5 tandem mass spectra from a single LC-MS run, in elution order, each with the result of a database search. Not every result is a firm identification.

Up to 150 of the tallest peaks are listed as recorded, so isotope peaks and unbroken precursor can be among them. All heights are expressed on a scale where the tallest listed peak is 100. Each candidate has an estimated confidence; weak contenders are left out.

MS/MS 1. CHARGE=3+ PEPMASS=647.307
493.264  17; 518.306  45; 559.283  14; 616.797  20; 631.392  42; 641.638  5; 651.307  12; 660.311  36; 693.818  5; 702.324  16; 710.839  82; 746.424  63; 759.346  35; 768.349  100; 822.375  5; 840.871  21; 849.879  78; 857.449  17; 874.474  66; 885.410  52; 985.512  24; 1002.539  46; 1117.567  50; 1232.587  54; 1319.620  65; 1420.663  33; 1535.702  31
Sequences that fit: no reliable match

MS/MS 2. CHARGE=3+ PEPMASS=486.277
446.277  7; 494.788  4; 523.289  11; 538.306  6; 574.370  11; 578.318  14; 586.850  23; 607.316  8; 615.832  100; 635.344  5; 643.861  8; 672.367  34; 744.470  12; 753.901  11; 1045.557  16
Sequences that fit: {"IIGQDE[Carbamidomethyl]AVKAISR": "40%", "IIGQD[Carbamidomethyl]EAVKAISR": "30%"}
These differ only in where the modification sits.
Fragment ions (top candidate):
446.277,y4
523.289,y9^2+
574.370,y5
578.318,y10-H2O^2+
607.316,y11-NH3^2+
615.832,y11^2+
672.367,y12^2+
744.470,y7
1045.557,y9

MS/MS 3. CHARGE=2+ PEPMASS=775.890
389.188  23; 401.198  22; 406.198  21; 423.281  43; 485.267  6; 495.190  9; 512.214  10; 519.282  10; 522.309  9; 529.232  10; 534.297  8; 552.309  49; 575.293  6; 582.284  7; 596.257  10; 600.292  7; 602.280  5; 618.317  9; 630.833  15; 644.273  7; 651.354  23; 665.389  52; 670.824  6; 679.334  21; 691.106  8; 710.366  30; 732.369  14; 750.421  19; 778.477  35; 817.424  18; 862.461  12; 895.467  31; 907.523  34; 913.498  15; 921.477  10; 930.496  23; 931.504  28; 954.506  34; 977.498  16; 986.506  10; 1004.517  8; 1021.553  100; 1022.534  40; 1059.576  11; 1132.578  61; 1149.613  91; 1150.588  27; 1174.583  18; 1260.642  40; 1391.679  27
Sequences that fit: {"SAN[Deamidated]QQNEILEYLK": "85%", "SANQ[Deamidated]QNEILEYLK": "5%"}
These differ only in where the modification sits.
Calculated monoisotopic mass: 1549.7624 Da
Stretches of unproven order: A2-Q4, E10-K13
Fragment ions (top candidate):
406.198,internal LEY
512.214,b5-H2O
519.282,internal ILEY
534.297,y4-H2O
552.309,y4
630.833,y10-NH3^2+
644.273,b6
665.389,y5
732.369,y12^2+
778.477,y6
907.523,y7
1004.517,y8-NH3
1021.553,y8
1132.578,y9-NH3
1149.613,y9
1260.642,y10-NH3

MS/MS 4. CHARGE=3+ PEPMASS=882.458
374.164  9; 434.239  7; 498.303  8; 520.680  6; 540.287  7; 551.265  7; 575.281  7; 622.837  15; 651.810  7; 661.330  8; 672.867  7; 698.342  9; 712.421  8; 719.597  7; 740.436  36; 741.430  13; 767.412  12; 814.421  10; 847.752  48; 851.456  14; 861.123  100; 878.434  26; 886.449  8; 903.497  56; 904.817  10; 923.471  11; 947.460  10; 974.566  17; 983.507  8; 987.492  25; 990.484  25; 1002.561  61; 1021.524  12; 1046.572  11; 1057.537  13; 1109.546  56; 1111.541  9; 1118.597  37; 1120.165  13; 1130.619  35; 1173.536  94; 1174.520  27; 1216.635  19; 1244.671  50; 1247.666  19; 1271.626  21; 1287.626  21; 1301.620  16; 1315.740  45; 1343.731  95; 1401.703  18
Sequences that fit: {"RDILLEYVQNVKPEFMEM[Oxidation]FVK at M+1": "70%", "RDILLEYVQNVKPEFM[Oxidation]EMFVK at M+1": "20%"}
These differ only in where the modification sits.
Fragment ions (top candidate):
498.303,b4
540.287,y4
622.837,b10^2+
740.436,b6
903.497,b7
974.566,a8
1002.561,b8
1130.619,b9
1173.536,y9
1244.671,b10
1301.620,y10
1315.740,a11
1343.731,b11

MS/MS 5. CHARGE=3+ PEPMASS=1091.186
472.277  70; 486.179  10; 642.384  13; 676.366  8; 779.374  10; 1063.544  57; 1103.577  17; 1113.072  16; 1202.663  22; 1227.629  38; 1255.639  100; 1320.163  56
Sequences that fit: {"ESETGEEGPMVTESDIQHIVSSWTGIPVEK": "90%"}
Calculated monoisotopic mass: 3270.5238 Da
Species: Arabidopsis thaliana
Stretches of unproven order: E1-E6, G8-M10, T12-V20, S21-T24, G25-I26, P27-K30
Fragment ions:
472.277,y4
486.179,b5-H2O
642.384,y6
1063.544,y19^2+
1103.577,y10
1113.072,y20^2+
1255.639,y23^2+
1320.163,y24^2+

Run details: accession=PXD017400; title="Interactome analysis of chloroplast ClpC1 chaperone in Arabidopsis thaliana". Species sampled: Arabidopsis thaliana. Sample conditions: material: rosette leaf, StrepTactin affinity eluate. The peptides come from proteins digested with trypsin. Spectra were acquired on Q Exactive.